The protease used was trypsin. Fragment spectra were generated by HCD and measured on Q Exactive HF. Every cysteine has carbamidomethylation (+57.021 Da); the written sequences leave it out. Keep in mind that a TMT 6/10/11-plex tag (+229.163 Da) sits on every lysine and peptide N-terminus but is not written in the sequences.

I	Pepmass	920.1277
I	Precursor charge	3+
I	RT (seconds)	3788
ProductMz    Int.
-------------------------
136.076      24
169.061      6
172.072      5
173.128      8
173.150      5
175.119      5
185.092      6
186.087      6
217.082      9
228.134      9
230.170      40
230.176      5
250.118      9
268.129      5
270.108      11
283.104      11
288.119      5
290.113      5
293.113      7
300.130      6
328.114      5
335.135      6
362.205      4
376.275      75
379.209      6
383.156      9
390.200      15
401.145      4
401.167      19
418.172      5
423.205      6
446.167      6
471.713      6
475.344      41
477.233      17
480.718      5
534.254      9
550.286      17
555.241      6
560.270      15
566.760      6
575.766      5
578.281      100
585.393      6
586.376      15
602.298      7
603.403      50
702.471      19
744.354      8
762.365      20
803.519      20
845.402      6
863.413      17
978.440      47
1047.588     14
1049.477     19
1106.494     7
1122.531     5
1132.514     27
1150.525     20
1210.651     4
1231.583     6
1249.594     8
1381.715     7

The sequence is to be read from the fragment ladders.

At charge 3+, a precursor m/z of 920.1277 gives a neutral mass of 2757.361 Da.

y ladder as read from the C-terminus, with water plus a proton (19.018) as the base:
y1 376.275: +357.257 = K(+229.16)
y2 475.344: +99.069 = V
y3 603.403: +128.059 = Q
y4 702.471: +99.068 = V
y5 803.519: +101.048 = T
y7 1047.588: +244.069 = a gap (could be D + E, or M(+15.99) + P, in either order)
y8 1210.651: +163.063 = Y
y10 1381.715: +171.064 = a gap (could be G + N, in either order)
Remainder from the last y ion to MH+: 1376.65 = a gap of unknown composition

b ladder, starting at 1.007 for a proton, read from the N-terminus:
b1 390.200: +389.193 = C(+57.02) with the terminal +229.16
b2 477.233: +87.033 = S
b3 578.281: +101.048 = T
b5 762.365: +184.084 = a gap (could be P + S, in either order)
b6 863.413: +101.048 = T
b7 978.440: +115.027 = D
b8 1049.477: +71.037 = A
b9 1150.525: +101.048 = T
b10 1249.594: +99.069 = V

Joining the ladders at b 1249.594 and y 1381.715: 128.07 = Q

Result: CST(184.084 Da)TDATVQ(171.064 Da)Y(244.069 Da)TVQVK, incomplete where a mass is shown.

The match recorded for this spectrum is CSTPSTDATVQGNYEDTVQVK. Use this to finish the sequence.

The gap of 184.084 is PS, calculated 184.085.
The gap of 171.064 is GN, calculated 171.064.
The gap of 244.069 is ED, calculated 244.070.
Its calculated mass is 2757.353 Da, and the precursor gives 2757.361.

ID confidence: 99%
Annotation: 136.076 is imm(Y); 172.072 is int GN; 185.092 is int PS; 186.087 is int QG; 217.082 is int TD; 228.134 is int VQ; 230.170 is tag ion; 270.108 is int TDA-H2O; 288.119 is int TDA; 293.113 is int YE; 300.130 is int QGN; 335.135 is int GNY; 362.205 is a1; 376.275 is y1; 390.200 is b1; 401.167 is int PSTD; 475.344 is y2; 477.233 is b2; 550.286 is a3; 560.270 is b3-H2O; 578.281 is b3; 585.393 is y3-H2O; 586.376 is y3-NH3; 603.403 is y3; 702.471 is y4; 744.354 is b5-H2O; 762.365 is b5; 803.519 is y5; 845.402 is b6-H2O; 863.413 is b6; 978.440 is b7; 1047.588 is y7; 1049.477 is b8; 1122.531 is a9; 1132.514 is b9-H2O; 1150.525 is b9; 1210.651 is y8; 1231.583 is b10-H2O; 1249.594 is b10; 1381.715 is y10